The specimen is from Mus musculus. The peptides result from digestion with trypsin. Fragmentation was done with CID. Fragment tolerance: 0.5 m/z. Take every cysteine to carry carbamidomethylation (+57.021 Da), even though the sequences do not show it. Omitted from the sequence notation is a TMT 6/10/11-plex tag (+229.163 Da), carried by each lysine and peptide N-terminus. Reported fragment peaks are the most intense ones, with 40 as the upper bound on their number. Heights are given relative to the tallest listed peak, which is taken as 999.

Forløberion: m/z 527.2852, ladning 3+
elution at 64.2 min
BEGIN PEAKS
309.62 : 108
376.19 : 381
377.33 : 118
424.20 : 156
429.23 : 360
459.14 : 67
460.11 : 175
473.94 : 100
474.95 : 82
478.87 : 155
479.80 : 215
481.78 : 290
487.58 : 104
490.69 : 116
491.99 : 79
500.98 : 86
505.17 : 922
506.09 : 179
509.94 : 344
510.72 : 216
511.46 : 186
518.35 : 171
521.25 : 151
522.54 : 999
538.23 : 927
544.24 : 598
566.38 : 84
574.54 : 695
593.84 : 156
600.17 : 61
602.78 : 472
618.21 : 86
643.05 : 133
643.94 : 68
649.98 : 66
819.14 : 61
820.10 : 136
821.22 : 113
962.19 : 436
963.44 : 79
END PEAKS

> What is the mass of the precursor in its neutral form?
1578.834 Da, the result of (m/z minus 1.00728) times 3.

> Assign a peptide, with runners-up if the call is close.
AGLECSDIEK 99%

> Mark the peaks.
y3 2+ 309.62, y1 376.19, y1 13C 377.33, b6 2+ 424.20, b7 2+ or y6-H2O 2+ 481.78, y6 2+ 490.69, y2 505.17, y2 13C 506.09, parent-H2O 3+ 521.25, b8 2+ 538.23, b9-H2O 2+ 593.84, b4 600.17, b9 2+ 602.78, y3 618.21, b7 962.19, y6-NH3 963.44

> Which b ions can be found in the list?
b4, b6, b7, b8 and b9.

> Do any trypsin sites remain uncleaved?
Missed cleavages: none.

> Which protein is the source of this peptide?
Kalirin (Kalrn, A2CG49), residues 2051 to 2060.

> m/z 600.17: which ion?
The peak at m/z 600.17 is assigned to b4, which represents the first 4 residues (AGLE), charge 1+.